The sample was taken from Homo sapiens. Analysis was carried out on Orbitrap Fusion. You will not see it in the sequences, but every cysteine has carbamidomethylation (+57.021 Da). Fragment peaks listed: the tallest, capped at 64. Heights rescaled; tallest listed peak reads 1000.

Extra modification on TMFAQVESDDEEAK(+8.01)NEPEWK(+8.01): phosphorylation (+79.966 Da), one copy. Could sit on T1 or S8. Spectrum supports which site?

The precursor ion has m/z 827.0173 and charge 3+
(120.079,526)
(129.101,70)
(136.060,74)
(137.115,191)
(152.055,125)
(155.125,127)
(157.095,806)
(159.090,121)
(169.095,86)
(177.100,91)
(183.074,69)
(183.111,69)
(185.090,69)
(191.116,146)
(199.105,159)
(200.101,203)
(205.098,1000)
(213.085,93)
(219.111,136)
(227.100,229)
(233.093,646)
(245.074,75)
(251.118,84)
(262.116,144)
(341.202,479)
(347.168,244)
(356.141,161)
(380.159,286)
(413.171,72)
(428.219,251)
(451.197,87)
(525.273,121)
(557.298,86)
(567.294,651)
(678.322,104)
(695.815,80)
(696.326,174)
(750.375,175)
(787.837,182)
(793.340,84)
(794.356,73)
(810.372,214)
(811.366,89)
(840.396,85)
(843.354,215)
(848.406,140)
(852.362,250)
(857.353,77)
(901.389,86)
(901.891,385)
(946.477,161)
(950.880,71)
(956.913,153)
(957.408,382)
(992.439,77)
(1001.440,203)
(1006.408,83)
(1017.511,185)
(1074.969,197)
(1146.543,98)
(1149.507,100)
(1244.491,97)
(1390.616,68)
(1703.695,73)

A fit to b2 at 233.093, b3 at 380.159 and b4 at 451.197 is obtained with S8 and not with T1. Modification site S8, peptide TMFAQVES(+79.97)DDEEAK(+8.01)NEPEWK(+8.01).

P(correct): 99%
What each peak is:
immonium F 120.079
y1-H2O 137.115
y1 155.125
immonium W 159.090
int FA-CO 191.116
int EP-CO 199.105
int AQ 200.101
a2 205.098
int FA 219.111
int EP 227.100
b2 233.093
int DE 245.074
y2 341.202
int FAQ 347.168
int EPE 356.141
b3 380.159
int PEW 413.171
b4 451.197
y4 567.294
b6 678.322
y11(2+) 695.815
y5 696.326
y13-H3PO4(2+) 787.837
y6-NH3 793.340
prec-H3PO4(3+) 794.356
y6 810.372
y6 13C 811.366
b15-H3PO4(2+) 843.354
y14-H3PO4(2+) 852.362
y15-H3PO4(2+) 901.891
y7 946.477
y15(2+) 950.880
y17-H3PO4(2+) 1001.440
y16-NH3(2+) 1006.408
y8 1017.511
y18-H3PO4(2+) 1074.969
y9 1146.543
y11 1390.616
y14-H3PO4 1703.695